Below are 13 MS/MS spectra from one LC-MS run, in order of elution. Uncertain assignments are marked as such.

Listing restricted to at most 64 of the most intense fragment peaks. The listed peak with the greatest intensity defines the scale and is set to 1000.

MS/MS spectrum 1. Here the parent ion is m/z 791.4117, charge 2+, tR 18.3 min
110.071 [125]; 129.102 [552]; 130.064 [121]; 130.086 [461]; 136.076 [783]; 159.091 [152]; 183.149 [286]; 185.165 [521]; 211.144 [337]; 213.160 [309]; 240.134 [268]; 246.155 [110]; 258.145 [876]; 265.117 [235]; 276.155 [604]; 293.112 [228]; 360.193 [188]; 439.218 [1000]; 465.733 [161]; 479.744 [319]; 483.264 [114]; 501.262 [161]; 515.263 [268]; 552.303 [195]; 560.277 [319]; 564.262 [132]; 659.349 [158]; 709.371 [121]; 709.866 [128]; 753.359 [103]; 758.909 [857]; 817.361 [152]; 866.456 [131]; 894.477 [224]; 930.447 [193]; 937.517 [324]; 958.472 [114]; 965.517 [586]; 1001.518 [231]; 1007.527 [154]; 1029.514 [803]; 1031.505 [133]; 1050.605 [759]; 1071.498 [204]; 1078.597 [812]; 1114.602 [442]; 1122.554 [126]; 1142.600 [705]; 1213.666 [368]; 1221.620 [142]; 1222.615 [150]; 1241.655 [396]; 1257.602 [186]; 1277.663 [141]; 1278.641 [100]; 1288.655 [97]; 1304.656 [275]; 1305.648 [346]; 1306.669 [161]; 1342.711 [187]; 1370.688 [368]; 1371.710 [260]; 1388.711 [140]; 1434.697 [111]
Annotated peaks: y2 +EK at 276.16, y3 +Y at 439.22, y4 +I at 552.30, y8 at 1007.53, y9 +D at 1122.55, y10 +V at 1221.62, b2 +VL at 213.16, b3 +M[+15.9949] at 360.19, b8 at 958.47, b8²⁺ at 479.74, b9 +A at 1029.51, b9²⁺ at 515.26, b10 +I at 1142.60, b11 +Y at 1305.65, b12 +E at 1434.70, y1-H2O at 129.10, y1-NH3 at 130.09, y2-H2O at 258.15, y11-CH4SO at 1304.66, b8-CH4SO at 894.48, b9-CH4SO at 965.52, b10-CH4SO at 1078.60, b11-CH4SO at 1241.66, a2 at 185.17, a9 at 1001.52, a10 at 1114.60, a11 at 1277.66, prec-CH4SO²⁺ at 758.91, int(YE-CO) at 265.12, int(YE) at 293.11, imm(Y) at 136.08, y10 isotope at 1222.62
Ranked matches:
1. VLM[+15.9949]VDRNNAIYEK isolated at M+1, almost certain
PTMs: oxidation on M3 | Source protein: Transforming growth factor beta-1 proprotein (Tgfb1, P04202)

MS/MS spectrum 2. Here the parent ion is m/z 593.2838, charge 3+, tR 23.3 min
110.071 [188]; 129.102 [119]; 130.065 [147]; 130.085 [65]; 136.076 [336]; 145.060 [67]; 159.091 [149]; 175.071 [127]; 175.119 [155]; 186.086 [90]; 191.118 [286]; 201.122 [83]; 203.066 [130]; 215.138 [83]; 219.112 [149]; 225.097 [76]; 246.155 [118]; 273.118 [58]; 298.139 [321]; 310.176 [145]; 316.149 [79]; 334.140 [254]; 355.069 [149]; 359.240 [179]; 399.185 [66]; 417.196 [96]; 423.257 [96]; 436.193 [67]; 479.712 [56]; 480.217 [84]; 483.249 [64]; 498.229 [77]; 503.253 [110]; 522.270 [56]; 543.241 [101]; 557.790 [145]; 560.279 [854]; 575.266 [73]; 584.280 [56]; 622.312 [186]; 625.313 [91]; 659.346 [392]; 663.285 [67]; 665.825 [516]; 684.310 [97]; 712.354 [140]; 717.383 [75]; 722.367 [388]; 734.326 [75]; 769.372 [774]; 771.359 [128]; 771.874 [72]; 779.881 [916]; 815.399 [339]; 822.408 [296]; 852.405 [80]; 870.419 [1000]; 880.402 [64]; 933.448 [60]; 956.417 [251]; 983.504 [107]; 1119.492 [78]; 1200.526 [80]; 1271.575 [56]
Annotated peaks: y1 +R at 175.12, y2 +A at 246.16, y5 +GAE at 503.25, y6 +G at 560.28, y7 +V at 659.35, y8 +Y at 822.41, b2 +HS at 225.10, b5 +ATT at 498.23, b6 +W at 684.31, b9 +SGQ at 956.42, b10 +Y at 1119.49, y6-NH3 at 543.24, y9-NH3 at 933.45, b5-H2O at 480.22, b11-H2O at 1200.53, int(GGA) at 186.09, int(SGQ) at 273.12, imm(H) at 110.07, imm(Y) at 136.08, imm(W) at 159.09
Ranked matches:
1. HSATTWSGQYVGGAEAR, highly likely
PTMs: none | Precursor error: +6.5 ppm | Source protein: Streptavidin (P22629) | Peptide ends: one end was not made by the enzyme

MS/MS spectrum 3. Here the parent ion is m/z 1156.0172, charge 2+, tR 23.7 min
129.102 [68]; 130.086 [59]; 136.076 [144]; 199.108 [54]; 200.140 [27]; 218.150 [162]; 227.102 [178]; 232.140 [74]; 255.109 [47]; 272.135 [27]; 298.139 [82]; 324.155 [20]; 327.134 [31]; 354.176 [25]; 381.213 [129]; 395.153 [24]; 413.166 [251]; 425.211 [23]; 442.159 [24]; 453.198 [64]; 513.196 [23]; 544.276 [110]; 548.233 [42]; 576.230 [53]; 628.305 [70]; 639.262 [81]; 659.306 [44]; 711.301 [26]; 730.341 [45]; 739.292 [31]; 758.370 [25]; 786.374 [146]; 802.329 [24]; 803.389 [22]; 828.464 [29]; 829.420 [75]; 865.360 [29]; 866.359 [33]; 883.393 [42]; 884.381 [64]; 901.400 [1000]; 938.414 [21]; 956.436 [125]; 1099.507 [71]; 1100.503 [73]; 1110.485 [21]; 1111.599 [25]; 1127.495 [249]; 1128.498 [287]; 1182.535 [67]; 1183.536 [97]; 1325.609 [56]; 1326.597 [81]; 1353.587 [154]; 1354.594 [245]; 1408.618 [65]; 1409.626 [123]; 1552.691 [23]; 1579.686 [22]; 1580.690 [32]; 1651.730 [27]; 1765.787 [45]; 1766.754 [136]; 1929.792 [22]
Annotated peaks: y2 +AK at 218.15, y3 +Y at 381.21, y4 +Y at 544.28, y5 +D at 659.31, y6 +A at 730.34, y8 +PE at 956.44, y10 +PE at 1182.54, y12 +PE at 1408.62, b2 +DR at 272.14, b6 at 628.31, b8 +SA at 786.37, b9 +D at 901.40, b11 +PE at 1127.50, b13 +PE at 1353.59, b15 +PE at 1579.69, y1-H2O at 129.10, y1-NH3 at 130.09, y2-H2O at 200.14, b2-NH3 at 255.11, b3-NH3 at 354.18, b4-NH3 at 425.21, b9-NH3 at 884.38, a11 at 1099.51, int(PE-CO) at 199.11, int(PE) at 227.10, int(PEA) at 298.14, int(PEP) at 324.16, int(YY) at 327.13, int(ADPE) at 413.17, int(DYY) at 442.16, int(PEPE) at 453.20, int(ADYY) at 513.20, int(PEADY) at 576.23, int(PEPEAD) at 639.26, int(PEADYY) at 739.29, imm(Y) at 136.08, a11 isotope at 1100.50, b11 isotope at 1128.50, y10 isotope at 1183.54, b13 isotope at 1354.59, y12 isotope at 1409.63, b15 isotope at 1580.69
Ranked matches:
1. DRVAGESADPEPEPEADYYAK isolated at M+2, almost certain
PTMs: none | Source protein: Transforming growth factor beta-1 proprotein (Tgfb1, P04202)

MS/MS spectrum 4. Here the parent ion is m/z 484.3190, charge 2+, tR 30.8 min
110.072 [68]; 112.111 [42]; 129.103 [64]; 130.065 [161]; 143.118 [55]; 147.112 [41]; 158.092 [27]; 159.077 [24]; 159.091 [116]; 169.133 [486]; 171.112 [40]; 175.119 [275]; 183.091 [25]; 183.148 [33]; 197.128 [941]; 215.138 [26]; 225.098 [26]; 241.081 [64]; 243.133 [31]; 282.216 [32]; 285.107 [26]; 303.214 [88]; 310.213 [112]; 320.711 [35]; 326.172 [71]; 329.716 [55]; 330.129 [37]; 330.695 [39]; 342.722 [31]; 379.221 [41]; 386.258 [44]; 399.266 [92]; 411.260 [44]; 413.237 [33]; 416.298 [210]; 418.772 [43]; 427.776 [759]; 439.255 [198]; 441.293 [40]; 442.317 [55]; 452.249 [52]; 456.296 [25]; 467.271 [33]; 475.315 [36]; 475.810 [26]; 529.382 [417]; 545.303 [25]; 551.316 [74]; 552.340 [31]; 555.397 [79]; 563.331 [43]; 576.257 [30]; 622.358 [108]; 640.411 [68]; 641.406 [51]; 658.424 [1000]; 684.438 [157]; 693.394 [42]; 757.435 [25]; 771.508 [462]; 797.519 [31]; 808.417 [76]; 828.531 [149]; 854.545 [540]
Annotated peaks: y1 +R at 175.12, y2 +K at 303.21, y3 +I at 416.30, y4 +I at 529.38, y5 +E at 658.42, y5²⁺ at 329.72, y6 +I at 771.51, y6²⁺ at 386.26, y7 +G at 828.53, b2 +[+26.0157]-IG at 197.13, b3 +I at 310.21, b4 +E at 439.26, b5 +I at 552.34, y1-NH3 at 158.09, y5-H2O at 640.41, y5-H2O²⁺ at 320.71, a1 at 112.11, a2 at 169.13, a3 at 282.22, a4 at 411.26, prec-H2O²⁺ at 475.32, prec-NH3²⁺ at 475.81, int(GI-CO) at 143.12, int(GI) at 171.11, int(IE-CO) at 215.14, int(IE) at 243.13, int(GIEI) at 413.24
Ranked matches:
1. [+26.0157]-IGIEIIKR, about even

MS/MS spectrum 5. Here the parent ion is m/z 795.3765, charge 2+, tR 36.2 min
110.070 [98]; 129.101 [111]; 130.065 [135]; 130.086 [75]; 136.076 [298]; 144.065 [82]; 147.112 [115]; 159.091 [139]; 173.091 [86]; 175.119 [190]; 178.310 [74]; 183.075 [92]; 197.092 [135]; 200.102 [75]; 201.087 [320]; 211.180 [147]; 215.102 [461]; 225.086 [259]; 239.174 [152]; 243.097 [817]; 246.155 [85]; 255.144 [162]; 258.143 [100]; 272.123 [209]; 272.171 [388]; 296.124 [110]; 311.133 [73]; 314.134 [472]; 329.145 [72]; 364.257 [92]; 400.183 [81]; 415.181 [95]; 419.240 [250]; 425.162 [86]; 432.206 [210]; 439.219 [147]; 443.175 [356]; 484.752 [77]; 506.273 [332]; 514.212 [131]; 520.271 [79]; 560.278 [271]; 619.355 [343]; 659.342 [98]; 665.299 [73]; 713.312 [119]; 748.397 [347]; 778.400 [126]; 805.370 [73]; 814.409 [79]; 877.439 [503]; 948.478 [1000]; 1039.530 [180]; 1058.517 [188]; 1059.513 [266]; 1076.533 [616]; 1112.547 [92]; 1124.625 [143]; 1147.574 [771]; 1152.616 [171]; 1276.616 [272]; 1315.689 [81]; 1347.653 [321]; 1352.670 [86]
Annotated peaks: y1 +R at 175.12, y2 +P at 272.17, y3 +F at 419.24, y4 +S at 506.27, y5 +L at 619.36, y6 +E at 748.40, y7 +E at 877.44, y7²⁺ at 439.22, y8 +A at 948.48, y9 +Q at 1076.53, y10 +A at 1147.57, y11 +E at 1276.62, y12 +A at 1347.65, b2 +[+42.0106]-AE at 243.10, b3 +A at 314.13, b4 +E at 443.18, b5 +A at 514.21, b7 +QA at 713.31, y2-NH3 at 255.14, y9-H2O at 1058.52, y9-NH3 at 1059.51, b2-H2O at 225.09, b3-H2O at 296.12, b4-H2O at 425.16, a2 at 215.10, a4 at 415.18, int(EA-CO) at 173.09, int(EA-H2O) at 183.08, int(AQ) at 200.10, int(EA) at 201.09, int(AEA) at 272.12, int(EAQ-H2O) at 311.13, int(EAQ) at 329.15, int(AEAQ) at 400.18
Ranked matches:
1. [+42.0106]-AEAEAQAEELSFPR, highly likely
PTMs: acetylation on the N-terminus | Precursor error: +1.0 ppm

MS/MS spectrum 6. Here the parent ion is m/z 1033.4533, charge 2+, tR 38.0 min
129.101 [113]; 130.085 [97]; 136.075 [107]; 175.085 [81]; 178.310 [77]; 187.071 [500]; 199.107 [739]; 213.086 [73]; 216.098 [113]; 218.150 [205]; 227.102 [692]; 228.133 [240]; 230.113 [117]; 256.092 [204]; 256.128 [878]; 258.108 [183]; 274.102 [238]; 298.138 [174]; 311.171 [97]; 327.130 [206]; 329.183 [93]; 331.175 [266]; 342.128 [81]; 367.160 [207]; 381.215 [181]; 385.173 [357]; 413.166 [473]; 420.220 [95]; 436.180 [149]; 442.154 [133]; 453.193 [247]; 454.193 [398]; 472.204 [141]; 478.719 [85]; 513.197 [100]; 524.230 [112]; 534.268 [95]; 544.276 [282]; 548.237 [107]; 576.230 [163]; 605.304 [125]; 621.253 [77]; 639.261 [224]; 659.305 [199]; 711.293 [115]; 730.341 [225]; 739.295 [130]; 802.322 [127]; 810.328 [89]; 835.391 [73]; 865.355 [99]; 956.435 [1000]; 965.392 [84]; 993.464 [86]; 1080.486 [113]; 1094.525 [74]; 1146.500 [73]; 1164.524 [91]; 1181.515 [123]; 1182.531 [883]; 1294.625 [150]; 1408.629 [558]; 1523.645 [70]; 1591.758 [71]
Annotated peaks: y2 +AK at 218.15, y3 +Y at 381.22, y4 +Y at 544.28, y5 +D at 659.31, y6 +A at 730.34, y8 +PE at 956.44, y10 +PE at 1182.53, y12 +PE at 1408.63, y13 +D at 1523.65, b2 +[+27.9949]-VA at 199.11, b3 +G at 256.13, b4 +E at 385.17, b5 +S at 472.20, y1-H2O at 129.10, y1-NH3 at 130.09, y10-H2O at 1164.52, b4-H2O at 367.16, b5-H2O at 454.19, a3 at 228.13, int(GE) at 187.07, int(DP) at 213.09, int(PE) at 227.10, int(GES-H2O) at 256.09, int(AGE) at 258.11, int(GES) at 274.10, int(PEA) at 298.14, int(DPE) at 342.13, int(ADPE) at 413.17, int(ADYY) at 513.20, int(PEADY) at 576.23, int(PEPEAD) at 639.26, int(PEADYY) at 739.30, imm(Y) at 136.08
Ranked matches:
1. [+27.9949]-VAGESADPEPEPEADYYAK, highly likely
PTMs: formylation on the N-terminus | Precursor error: +5.8 ppm | Source protein: Transforming growth factor beta-1 proprotein (Tgfb1, P04202)

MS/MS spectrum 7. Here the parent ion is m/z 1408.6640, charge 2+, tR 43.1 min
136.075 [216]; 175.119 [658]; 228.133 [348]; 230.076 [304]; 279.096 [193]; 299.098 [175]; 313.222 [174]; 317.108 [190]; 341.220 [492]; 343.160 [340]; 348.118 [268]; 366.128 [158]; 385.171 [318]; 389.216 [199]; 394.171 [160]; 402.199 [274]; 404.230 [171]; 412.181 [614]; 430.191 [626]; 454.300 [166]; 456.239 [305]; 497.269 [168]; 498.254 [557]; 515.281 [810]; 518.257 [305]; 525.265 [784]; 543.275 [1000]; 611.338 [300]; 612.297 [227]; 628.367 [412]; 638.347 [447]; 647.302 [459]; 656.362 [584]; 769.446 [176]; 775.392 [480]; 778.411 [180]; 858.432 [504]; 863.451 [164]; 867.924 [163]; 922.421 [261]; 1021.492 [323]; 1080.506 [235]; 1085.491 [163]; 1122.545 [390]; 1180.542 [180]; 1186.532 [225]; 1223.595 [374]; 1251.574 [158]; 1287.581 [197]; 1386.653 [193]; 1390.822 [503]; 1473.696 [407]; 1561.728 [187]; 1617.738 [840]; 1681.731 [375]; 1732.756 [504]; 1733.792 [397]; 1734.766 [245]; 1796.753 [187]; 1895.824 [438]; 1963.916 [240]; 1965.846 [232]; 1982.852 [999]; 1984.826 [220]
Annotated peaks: y1 +R at 175.12, y3 +VD at 389.22, y4 +E at 518.26, y5 +E at 647.30, y6 +K at 775.39, y7 +M[+15.9949] at 922.42, y8 +Y at 1085.49, y9 +T at 1186.53, y10 +T at 1287.58, y14 at 1681.73, y15 +D at 1796.75, b5 at 430.19, b6 +L at 543.28, b7 +L at 656.36, b8 +L at 769.45, y7-CH4SO at 858.43, y8-CH4SO at 1021.49, y9-CH4SO at 1122.55, y11-CH4SO at 1386.65, y14-CH4SO at 1617.74, y15-CH4SO at 1732.76, y16-CH4SO at 1895.82, y17-CH4SO at 1982.85, b5-H2O at 412.18, b6-H2O at 525.27, b7-H2O at 638.35, a5 at 402.20, a6 at 515.28, a7 at 628.37, int(GGL) at 228.13, int(DGG) at 230.08, int(SDGG) at 317.11, int(GGLL) at 341.22, int(DGGL) at 343.16, int(SYD-H2O) at 348.12, int(SYD) at 366.13, imm(Y) at 136.08
Ranked matches:
1. LSDGGLLLSYDGSSYTTYM[+15.9949]KEEVDR isolated at M+1, highly likely
PTMs: oxidation on M19 | Source protein: Acetyl-CoA carboxylase 1 (Acaca, Q5SWU9)

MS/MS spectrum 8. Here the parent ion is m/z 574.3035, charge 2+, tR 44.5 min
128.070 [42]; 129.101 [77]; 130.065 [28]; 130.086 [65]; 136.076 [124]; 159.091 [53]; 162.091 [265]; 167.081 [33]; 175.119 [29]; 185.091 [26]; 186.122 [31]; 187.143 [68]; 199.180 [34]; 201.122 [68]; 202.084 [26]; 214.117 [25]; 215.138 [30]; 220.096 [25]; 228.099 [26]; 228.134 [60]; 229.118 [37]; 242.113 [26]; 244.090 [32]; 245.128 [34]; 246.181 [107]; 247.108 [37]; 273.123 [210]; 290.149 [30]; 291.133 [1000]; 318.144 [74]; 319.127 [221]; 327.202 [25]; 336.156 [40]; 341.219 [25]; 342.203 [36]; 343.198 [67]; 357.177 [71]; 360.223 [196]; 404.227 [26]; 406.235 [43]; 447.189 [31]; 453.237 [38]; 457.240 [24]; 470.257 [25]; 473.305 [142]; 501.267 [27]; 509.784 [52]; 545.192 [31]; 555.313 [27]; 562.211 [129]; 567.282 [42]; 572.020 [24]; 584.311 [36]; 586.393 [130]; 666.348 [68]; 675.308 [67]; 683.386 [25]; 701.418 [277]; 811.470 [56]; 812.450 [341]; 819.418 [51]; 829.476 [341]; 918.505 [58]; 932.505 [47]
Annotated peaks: y2 +VK at 246.18, y3 +N at 360.22, y4 +L at 473.31, y5 +L at 586.39, y6 +D at 701.42, y7 +Q at 829.48, b2 +[+26.0157]-EY at 319.13, b3 +Q at 447.19, b4 +D at 562.21, b5 +L at 675.31, y1-H2O at 129.10, y1-NH3 at 130.09, y3-NH3 at 343.20, y6-H2O²⁺ at 342.20, y7-H2O at 811.47, y7-NH3 at 812.45, y7-H2O²⁺ at 406.24, b4-NH3 at 545.19, a1 at 128.07, a2 at 291.13, int(NV-CO) at 186.12, int(DL-CO) at 201.12, int(NV) at 214.12, int(LN) at 228.13, int(DL) at 229.12, int(QD) at 244.09, int(LNV) at 327.20, int(LLN) at 341.22, int(QDL) at 357.18, int(QDLL) at 470.26, imm(Y) at 136.08
Ranked matches:
1. [+26.0157]-EYQDLLNVK, highly likely
PTMs: an acetaldehyde adduct on the N-terminus | Precursor error: +0.3 ppm

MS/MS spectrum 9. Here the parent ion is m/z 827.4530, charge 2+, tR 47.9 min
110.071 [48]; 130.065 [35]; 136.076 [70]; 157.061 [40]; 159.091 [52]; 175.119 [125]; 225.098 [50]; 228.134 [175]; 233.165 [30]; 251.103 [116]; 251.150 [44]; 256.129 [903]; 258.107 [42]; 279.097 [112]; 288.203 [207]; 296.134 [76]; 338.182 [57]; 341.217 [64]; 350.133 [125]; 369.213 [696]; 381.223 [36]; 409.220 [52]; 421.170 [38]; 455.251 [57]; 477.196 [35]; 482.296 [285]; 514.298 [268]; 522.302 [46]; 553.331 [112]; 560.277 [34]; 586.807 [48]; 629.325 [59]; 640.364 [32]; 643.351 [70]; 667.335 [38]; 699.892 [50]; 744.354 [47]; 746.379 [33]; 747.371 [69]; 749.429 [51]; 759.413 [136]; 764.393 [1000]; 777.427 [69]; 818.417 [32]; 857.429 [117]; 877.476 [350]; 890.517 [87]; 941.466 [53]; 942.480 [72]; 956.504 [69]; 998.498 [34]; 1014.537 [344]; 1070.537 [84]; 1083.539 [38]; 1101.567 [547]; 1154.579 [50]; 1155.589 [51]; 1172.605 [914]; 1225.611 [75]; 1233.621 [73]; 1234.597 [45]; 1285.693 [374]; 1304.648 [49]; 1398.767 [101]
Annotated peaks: y1 +R at 175.12, y2 +L at 288.20, y5 +SYE at 667.34, y6 +P at 764.39, y7 +L at 877.48, y8 +H at 1014.54, y9 +S at 1101.57, y10 +A at 1172.61, y10²⁺ at 586.81, y11 +I at 1285.69, y11²⁺ at 643.35, y12 +L at 1398.77, y12²⁺ at 699.89, y13²⁺ +V at 749.43, b1 +[+27.9949]-Q at 157.06, b2 +V at 256.13, b3 +L at 369.21, b4 +I at 482.30, b5 +A at 553.33, b6 +S at 640.36, b7 +H at 777.43, b8 +L at 890.52, y6-H2O at 746.38, y6-NH3 at 747.37, y10-NH3 at 1155.59, b7-H2O at 759.41, a2 at 228.13, a3 at 341.22, int(SH) at 225.10, int(SY) at 251.10, int(HL) at 251.15, int(ASH) at 296.13, int(SHL) at 338.18, int(IASH) at 409.22, int(PSYE) at 477.20, imm(H) at 110.07, imm(Y) at 136.08
Ranked matches:
1. [+27.9949]-QVLIASHLPSYELR, highly likely
PTMs: formylation on the N-terminus | Precursor error: +1.7 ppm

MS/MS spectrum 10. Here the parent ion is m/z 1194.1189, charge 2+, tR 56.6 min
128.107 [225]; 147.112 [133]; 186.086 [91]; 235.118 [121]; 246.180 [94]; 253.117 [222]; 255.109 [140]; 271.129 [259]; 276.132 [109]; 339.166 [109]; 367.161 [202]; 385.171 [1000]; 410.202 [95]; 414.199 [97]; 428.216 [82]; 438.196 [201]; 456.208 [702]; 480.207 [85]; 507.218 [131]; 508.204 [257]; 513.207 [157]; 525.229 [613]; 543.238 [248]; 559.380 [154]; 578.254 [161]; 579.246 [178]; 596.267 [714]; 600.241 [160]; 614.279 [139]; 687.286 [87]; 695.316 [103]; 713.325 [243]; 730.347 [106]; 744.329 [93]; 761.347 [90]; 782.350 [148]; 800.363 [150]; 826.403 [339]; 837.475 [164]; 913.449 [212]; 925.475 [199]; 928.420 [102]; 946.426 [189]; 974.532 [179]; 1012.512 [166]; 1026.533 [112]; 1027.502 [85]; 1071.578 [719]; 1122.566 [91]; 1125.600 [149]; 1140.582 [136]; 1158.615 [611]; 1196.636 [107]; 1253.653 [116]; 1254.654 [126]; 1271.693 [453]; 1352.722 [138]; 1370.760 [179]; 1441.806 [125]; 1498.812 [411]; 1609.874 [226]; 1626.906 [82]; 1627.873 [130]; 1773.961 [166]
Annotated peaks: y1 +K at 147.11, y2 +V at 246.18, y5 +SLL at 559.38, y7 +YD at 837.48, y8 +H at 974.53, y9 +P at 1071.58, y10 +S at 1158.62, y11 +I at 1271.69, y12 +V at 1370.76, y13 +A at 1441.81, y14 +G at 1498.81, y15 +Q at 1626.91, y16 +F at 1773.96, b2 +[+42.0106]-LD at 271.13, b3 +N at 385.17, b4 +A at 456.21, b5 +S at 543.24, b6 +A at 614.28, b7 +F at 761.35, b9 +QG at 946.43, y11-NH3 at 1254.65, y15-NH3 at 1609.87, b2-H2O at 253.12, b3-H2O at 367.16, b4-H2O at 438.20, b5-H2O at 525.23, b6-H2O at 596.27, b7-NH3 at 744.33, b9-H2O at 928.42, a1 at 128.11, a4 at 428.22, int(NA) at 186.09, int(PH) at 235.12, int(FQ) at 276.13, int(PHYD) at 513.21, int(PHYDS) at 600.24, int(PHYDSL) at 713.33
Ranked matches:
1. [+42.0106]-LDNASAFQGAVISPHYDSLLVK, highly likely
PTMs: acetylation on the N-terminus | Precursor error: +2.7 ppm

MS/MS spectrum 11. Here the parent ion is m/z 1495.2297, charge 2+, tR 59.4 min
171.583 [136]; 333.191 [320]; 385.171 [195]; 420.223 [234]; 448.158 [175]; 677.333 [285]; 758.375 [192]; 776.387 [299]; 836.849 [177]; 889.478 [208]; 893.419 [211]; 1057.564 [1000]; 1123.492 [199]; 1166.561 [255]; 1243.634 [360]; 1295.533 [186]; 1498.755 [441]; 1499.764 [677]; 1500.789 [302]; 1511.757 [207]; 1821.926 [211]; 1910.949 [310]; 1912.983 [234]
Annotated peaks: y4 at 420.22, y6 +QE at 677.33, y7 +V at 776.39, y8 +L at 889.48, y10 +PA at 1057.56, y11 +W at 1243.63, y14 +PSA at 1498.76, y18 at 1910.95, y7-H2O at 758.38, y14 isotope at 1499.76
Ranked matches:
1. IGPGSGFSNFNPNSNPSAWPALVQEGTSR isolated at M+1, more likely than not

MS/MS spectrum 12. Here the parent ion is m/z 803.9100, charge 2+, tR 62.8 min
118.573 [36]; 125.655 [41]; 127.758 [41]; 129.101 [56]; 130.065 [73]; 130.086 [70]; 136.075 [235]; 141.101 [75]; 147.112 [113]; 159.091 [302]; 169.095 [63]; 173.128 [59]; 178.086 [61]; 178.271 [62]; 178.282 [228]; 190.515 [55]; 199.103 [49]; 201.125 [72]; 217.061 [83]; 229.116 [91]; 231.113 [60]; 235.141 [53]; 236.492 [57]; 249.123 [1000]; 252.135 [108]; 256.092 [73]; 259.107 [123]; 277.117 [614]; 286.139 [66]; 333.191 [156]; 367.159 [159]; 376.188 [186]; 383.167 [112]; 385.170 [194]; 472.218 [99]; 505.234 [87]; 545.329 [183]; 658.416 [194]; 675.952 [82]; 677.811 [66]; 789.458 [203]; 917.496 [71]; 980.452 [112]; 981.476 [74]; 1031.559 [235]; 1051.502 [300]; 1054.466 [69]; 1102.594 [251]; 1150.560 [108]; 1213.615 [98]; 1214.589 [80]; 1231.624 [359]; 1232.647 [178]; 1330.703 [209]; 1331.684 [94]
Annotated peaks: y1 +K at 147.11, y5 at 545.33, y6 +L at 658.42, y7 +M at 789.46, y8 +Q at 917.50, y9 +N at 1031.56, y10 +A at 1102.59, y11 +E at 1231.62, y12 +V at 1330.70, b2 +[+42.0106]-AY at 277.12, b3 +V at 376.19, b4 +E at 505.23, y1-H2O at 129.10, y1-NH3 at 130.09, y11-H2O at 1213.62, y11-NH3 at 1214.59, b2-H2O at 259.11, a2 at 249.12, int(VE-CO) at 201.13, int(VE) at 229.12, int(LGD) at 286.14, imm(Y) at 136.08
Ranked matches:
1. [+42.0106]-AYVEANQMLGDLIK, more likely than not

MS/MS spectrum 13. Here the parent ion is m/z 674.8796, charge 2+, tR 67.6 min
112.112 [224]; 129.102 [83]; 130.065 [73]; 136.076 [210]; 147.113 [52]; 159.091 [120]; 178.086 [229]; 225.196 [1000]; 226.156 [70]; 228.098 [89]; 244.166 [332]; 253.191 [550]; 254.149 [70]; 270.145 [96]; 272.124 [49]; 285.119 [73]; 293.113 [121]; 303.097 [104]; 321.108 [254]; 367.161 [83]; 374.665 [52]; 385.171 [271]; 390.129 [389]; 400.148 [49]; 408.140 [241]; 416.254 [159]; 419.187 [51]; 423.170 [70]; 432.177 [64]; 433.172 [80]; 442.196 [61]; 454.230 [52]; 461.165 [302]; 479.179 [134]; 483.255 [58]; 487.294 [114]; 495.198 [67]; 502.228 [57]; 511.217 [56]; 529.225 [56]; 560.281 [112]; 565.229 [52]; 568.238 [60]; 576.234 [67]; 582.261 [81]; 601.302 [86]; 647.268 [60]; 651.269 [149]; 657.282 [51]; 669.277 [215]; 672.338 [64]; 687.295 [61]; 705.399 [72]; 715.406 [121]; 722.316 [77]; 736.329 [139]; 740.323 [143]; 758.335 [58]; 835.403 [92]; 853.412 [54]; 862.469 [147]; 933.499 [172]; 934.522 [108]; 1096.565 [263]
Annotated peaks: y1 +K at 147.11, y2 +P at 244.17, y7 at 715.41, y8 +F at 862.47, y9 +A at 933.50, y10 +Y at 1096.57, b2 +[+26.0157]-LL at 253.19, b3 +Y at 416.25, b4 +A at 487.29, b6 +FA at 705.40, y1-H2O at 129.10, y2-H2O at 226.16, a1 at 112.11, a2 at 225.20, int(AEA) at 272.12, imm(Y) at 136.08
Ranked matches:
1. [+26.0157]-LLYAFAEATVPK, more likely than not

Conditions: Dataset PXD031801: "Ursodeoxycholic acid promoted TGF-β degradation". The sample comes from Mus musculus. Sample details: strain: HEK293T; material: immunoprecipitate from cells. Proteins were subjected to digestion with trypsin. Fragmentation: HCD; instrument: Orbitrap Fusion Lumos.